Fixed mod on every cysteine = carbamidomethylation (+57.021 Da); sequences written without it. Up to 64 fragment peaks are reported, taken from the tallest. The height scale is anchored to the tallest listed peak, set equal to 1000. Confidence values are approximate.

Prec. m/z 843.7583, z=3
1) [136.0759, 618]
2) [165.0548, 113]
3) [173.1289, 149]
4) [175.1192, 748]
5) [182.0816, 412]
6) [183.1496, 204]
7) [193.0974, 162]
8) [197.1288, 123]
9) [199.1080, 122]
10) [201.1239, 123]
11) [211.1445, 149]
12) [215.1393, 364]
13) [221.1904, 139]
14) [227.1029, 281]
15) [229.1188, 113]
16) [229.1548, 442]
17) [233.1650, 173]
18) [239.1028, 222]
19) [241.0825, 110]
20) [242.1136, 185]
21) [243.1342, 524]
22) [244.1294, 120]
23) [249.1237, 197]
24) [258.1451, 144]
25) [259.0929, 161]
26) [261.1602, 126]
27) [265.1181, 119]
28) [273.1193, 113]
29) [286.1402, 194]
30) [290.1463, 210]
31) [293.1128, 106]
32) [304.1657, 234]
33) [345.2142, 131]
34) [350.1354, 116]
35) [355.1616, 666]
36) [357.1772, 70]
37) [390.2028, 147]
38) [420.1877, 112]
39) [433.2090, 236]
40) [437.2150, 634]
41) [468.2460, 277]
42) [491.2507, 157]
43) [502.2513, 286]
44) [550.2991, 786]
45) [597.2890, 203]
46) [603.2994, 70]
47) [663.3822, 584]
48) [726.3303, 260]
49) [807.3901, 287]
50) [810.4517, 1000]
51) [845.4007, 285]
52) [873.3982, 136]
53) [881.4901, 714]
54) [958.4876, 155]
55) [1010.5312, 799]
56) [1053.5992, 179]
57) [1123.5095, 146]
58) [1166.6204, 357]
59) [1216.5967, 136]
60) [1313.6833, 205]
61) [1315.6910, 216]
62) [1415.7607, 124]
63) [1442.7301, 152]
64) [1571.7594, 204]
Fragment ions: y6 = 810.4517, y8 = 1010.5312, y4 = 550.2991, y1 = 175.1192, y7 = 881.4901, internal PEQ = 355.1616, y3 = 437.2150, y5 = 663.3822, b2 = 243.1342, a2 = 215.1393, y9 = 1166.6204, b7 = 845.4007, internal PE = 227.1029, internal PEQI = 468.2460, internal PEQIEE = 726.3303, internal EFK[Formyl] = 433.2090, internal FK[Formyl] = 304.1657, y2 = 290.1463, y10 = 1313.6833, internal PEQIE = 597.2890, internal FT = 249.1237, internal K[Formyl]E = 286.1402, internal FL-CO = 233.1650, internal EE = 259.0929, b4 = 491.2507, b8 = 958.4876, y11 = 1442.7301, b3 = 390.2028, internal K[Formyl]E-CO = 258.1451, internal FL = 261.1602, internal TP = 199.1080, y2-NH3 = 273.1193, y3-NH3 = 420.1877, internal EE-H2O = 241.0825, internal K[Formyl]EA = 357.1772
Interpretation: IEFTPEQIEEFK[Formyl]EAFLLFDR
Est. probability: 90%
Also possible: none found
Theoretical neutral mass: 2528.2475 Da | Cleavages seen: 16 of 19 | Taxon: Mus musculus | Measured neutral mass: 2528.253 Da | Residues the ladder does not order: I1-E2, P5-Q7

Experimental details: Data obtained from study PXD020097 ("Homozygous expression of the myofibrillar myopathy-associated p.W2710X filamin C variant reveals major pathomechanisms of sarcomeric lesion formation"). Origin (species): Mus musculus. Protease used: trypsin. The experiment used Q Exactive as its mass spectrometer.